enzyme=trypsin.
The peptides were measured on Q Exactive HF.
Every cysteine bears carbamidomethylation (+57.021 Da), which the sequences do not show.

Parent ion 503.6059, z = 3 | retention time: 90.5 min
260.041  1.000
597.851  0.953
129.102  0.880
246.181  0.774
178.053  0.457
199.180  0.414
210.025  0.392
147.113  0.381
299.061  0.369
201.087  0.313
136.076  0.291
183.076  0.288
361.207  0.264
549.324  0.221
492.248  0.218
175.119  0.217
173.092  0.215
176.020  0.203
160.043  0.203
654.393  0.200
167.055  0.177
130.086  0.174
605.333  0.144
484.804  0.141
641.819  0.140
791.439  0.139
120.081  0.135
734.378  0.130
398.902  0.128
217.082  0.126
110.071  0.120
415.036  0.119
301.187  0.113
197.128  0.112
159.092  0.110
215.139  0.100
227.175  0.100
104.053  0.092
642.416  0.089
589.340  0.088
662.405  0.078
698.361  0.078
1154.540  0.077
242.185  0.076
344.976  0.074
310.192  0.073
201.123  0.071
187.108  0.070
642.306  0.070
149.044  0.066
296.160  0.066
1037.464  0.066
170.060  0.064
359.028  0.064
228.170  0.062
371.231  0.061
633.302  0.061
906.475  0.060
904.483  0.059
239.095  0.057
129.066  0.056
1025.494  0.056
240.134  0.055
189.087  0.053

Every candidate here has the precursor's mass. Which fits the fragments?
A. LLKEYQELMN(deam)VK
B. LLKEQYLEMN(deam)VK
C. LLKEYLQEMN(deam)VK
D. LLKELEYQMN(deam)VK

A, that is, LLKEYQELMN(deam)VK. b and y ion matches: 12 for A, 10 for B, 9 for C and 9 for D.

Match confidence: 99%
Annotated peaks: y1-H2O at 129.102; y2 at 246.181; a2 at 199.180; y1 at 147.113; imm Y at 136.076; y3 at 361.207; y4 at 492.248; y1-NH3 at 130.086; y5 at 605.333; y10++ at 641.819; y6 at 734.378; b2 at 227.175; imm M at 104.053; y11++ at 698.361; y9 at 1154.540; y2-H2O at 228.170; internal LKE at 371.231; y10-NH3++ at 633.302; b7 at 904.483; y8 at 1025.494